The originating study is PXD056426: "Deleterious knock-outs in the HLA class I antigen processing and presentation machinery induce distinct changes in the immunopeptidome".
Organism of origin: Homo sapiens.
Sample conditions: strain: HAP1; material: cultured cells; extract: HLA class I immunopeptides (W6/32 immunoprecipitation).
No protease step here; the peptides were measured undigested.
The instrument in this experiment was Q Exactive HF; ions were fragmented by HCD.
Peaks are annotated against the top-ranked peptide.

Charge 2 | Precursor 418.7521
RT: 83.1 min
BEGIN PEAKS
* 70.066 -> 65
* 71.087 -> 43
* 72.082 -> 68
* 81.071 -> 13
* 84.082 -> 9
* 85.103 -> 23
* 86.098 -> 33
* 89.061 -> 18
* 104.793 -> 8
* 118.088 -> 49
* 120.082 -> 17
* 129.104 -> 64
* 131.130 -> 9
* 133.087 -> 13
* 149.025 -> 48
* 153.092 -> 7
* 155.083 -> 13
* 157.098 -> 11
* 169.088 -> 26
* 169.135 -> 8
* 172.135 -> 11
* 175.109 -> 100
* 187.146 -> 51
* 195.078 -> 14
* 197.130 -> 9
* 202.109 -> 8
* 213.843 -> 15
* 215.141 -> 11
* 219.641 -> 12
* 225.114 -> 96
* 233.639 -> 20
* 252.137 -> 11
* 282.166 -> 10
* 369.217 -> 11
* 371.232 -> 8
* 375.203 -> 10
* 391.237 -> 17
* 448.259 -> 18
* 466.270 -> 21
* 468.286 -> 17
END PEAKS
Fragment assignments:
imm P: 70.066
imm V: 72.082
imm L/I: 86.098
a2: 187.146
b2-H2O: 197.130
b2: 215.141
PGP internal: 252.137
b4: 369.217
y4: 371.232
b5-H2O: 448.259
b5: 466.270
y5: 468.286
Matches:
1) TLPGPVGVP (prob. 80%)
2) LEKPGPPV (prob. 5%)
Another sequence also explains some of the peaks.